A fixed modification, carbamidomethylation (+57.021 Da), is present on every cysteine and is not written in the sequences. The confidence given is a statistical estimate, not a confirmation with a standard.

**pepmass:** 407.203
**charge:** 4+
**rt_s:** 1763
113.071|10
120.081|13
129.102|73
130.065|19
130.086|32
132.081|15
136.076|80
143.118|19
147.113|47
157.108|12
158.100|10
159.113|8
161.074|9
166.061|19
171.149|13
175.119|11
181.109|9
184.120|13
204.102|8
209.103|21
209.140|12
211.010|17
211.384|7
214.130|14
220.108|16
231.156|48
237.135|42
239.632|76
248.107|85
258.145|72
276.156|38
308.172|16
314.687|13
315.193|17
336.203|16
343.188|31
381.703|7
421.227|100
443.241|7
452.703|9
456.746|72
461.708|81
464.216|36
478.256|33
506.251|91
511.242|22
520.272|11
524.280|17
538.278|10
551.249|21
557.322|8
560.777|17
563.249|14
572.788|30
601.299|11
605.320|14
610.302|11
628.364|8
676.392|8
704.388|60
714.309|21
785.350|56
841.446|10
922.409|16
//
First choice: RWYVVHAYSGMEK (firm)
Theoretical neutral mass: 1624.7820 Da | Matched intensity: 71% | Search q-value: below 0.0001 | Neutral mass: 1624.783 Da | Order not fixed by the main ion series: R1-W2
Peak identities:
m/z 147.113: y1
m/z 276.156: y2
m/z 204.102: y3^2
m/z 464.216: y4
m/z 551.249: y5
m/z 714.309: y6
m/z 785.350: y7
m/z 922.409: y8
m/z 461.708: y8^2
m/z 511.242: y9^2
m/z 560.777: y10^2
m/z 343.188: b2
m/z 506.251: b3
m/z 605.320: b4
m/z 704.388: b5
m/z 841.446: b6
m/z 421.227: b6^2
m/z 456.746: b7^2
m/z 538.278: b8^2
m/z 610.302: b10^2
m/z 129.102: y1-H2O
m/z 130.086: y1-NH3
m/z 258.145: y2-H2O
m/z 452.703: y8-H2O^2
m/z 572.788: b9-H2O^2
m/z 601.299: b10-H2O^2
m/z 315.193: a2
m/z 478.256: a3
m/z 676.392: a5
m/z 181.109: internal HA-CO
m/z 209.103: internal HA
m/z 209.140: internal VH-CO
m/z 237.135: internal VH
m/z 308.172: internal VHA
m/z 336.203: internal VVH
m/z 136.076: immonium Y

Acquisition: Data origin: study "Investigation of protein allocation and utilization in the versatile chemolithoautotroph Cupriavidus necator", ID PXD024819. Sample origin: Cupriavidus necator H16. Recorded for this sample: strain: H16 (DSM 428); genome: GCA_000009285.2; material: whole cells; setting: chemostat steady state; medium: minimal medium, ammonium limitation (fructose carbon source); dilution rate: 0.20 per hour. Enzymatic digestion was performed using trypsin. The mass spectrometer used was Q Exactive HF, with HCD as the fragmentation method.